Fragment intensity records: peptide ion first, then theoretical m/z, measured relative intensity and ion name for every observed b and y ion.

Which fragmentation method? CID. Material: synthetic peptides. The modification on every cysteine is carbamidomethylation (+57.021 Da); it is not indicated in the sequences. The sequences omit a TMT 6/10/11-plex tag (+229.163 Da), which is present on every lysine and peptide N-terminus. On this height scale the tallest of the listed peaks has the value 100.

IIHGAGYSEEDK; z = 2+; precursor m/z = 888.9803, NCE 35
1) 343.25; 43 <b1>
2) 376.28; 73 <y1>
3) 456.34; 56 <b2>
4) 491.30; 16 <y2>
5) 564.27; 1 <y8^2+>
6) 592.79; 2 <y9^2+>
7) 593.40; 36 <b3>
8) 620.35; 17 <y3>
9) 643.83; 3 <b10^2+>
10) 650.42; 22 <b4>
11) 661.31; 21 <y10^2+>
12) 701.35; 4 <b11^2+>
13) 717.86; 15 <y11^2+>
14) 721.46; 26 <b5>
15) 749.39; 10 <y4>
16) 778.48; 13 <b6>
17) 836.42; 33 <y5>
18) 941.54; 16 <b7>
19) 999.48; 10 <y6>
20) 1028.57; 4 <b8>
21) 1056.50; 44 <y7>
22) 1127.54; 26 <y8>
23) 1157.62; 9 <b9>
24) 1184.56; 100 <y9>
25) 1286.66; 13 <b10>
26) 1321.62; 69 <y10>
27) 1401.68; 65 <b11>
28) 1434.71; 29 <y11>

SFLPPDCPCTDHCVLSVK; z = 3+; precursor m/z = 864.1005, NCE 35
1) 317.20; 7 <b1>
2) 376.28; 31 <y1>
3) 464.27; 27 <b2>
4) 467.78; 1 <y6^2+>
5) 475.34; 12 <y2>
6) 536.31; 11 <y7^2+>
7) 562.38; 28 <y3>
8) 577.35; 67 <b3>
9) 593.83; 3 <y8^2+>
10) 644.35; 4 <y9^2+>
11) 674.41; 8 <b4>
12) 675.46; 44 <y4>
13) 724.37; 6 <y10^2+>
14) 771.46; 8 <b5>
15) 772.89; 22 <y11^2+>
16) 774.53; 34 <y5>
17) 828.87; 35 <b12^2+>
18) 852.91; 21 <y12^2+>
19) 886.49; 51 <b6>
20) 908.89; 26 <b13^2+>
21) 910.42; 8 <y13^2+>
22) 934.56; 28 <y6>
23) 958.95; 28 <y14^2+>
24) 1007.47; 100 <y15^2+>
25) 1014.96; 24 <b15^2+>
26) 1046.52; 16 <b7>
27) 1058.48; 6 <b16^2+>
28) 1064.02; 4 <y16^2+>
29) 1071.62; 15 <y7>
30) 1108.01; 3 <b17^2+>
31) 1137.55; 4 <y17^2+>
32) 1143.57; 2 <b8>
33) 1186.65; 6 <y8>
34) 1287.69; 3 <y9>
35) 1303.60; 1 <b9>
36) 1404.65; 1 <b10>
37) 1447.72; 1 <y10>
38) 1519.68; 10 <b11>
39) 1544.78; 3 <y11>

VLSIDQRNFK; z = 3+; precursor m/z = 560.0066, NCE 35
1) 329.24; 1 <b1>
2) 376.28; 2 <y1>
3) 442.32; 1 <b2>
4) 461.28; 100 <y5^2+>
5) 523.34; 1 <y2>
6) 529.35; 2 <b3>
7) 637.39; 3 <y3>
8) 642.44; 1 <b4>
9) 675.39; 3 <y9^2+>
10) 757.47; 38 <b5>

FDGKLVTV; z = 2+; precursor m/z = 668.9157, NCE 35
1) 377.24; 7 <b1>
2) 394.78; 1 <y5^2+>
3) 453.78; 13 <b4^2+>
4) 492.27; 63 <b2>
5) 510.32; 48 <b5^2+>
6) 549.29; 1 <b3>
7) 559.85; 100 <b6^2+>
8) 610.38; 45 <b7^2+>
9) 845.57; 60 <y6>
10) 906.54; 1 <b4>
11) 960.59; 14 <y7>
12) 1019.63; 2 <b5>
13) 1118.70; 2 <b6>

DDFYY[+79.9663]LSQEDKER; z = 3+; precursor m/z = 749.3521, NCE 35
1) 304.16; 2 <y2>
2) 331.21; 63 <y3^2+>
3) 345.20; 23 <b1>
4) 388.73; 18 <y4^2+>
5) 453.25; 11 <y5^2+>
6) 460.22; 58 <b2>
7) 517.28; 14 <y6^2+>
8) 560.79; 15 <y7^2+>
9) 607.29; 18 <b3>
10) 617.34; 15 <y8^2+>
11) 661.42; 15 <y3>
12) 738.85; 15 <y9^2+>
13) 770.36; 23 <b4>
14) 776.45; 9 <y4>
15) 820.38; 5 <y10^2+>
16) 893.92; 100 <y11^2+>
17) 905.49; 7 <y5>
18) 951.43; 41 <y12^2+>
19) 971.95; 9 <b11^2+>
20) 1013.39; 20 <b5>
21) 1036.47; 80 <b12^2+>
22) 1120.58; 7 <y7>
23) 1126.47; 12 <b6>
24) 1213.50; 3 <b7>
25) 1233.66; 2 <y8>
26) 1341.56; 20 <b8>
27) 1470.60; 6 <b9>
28) 1585.63; 13 <b10>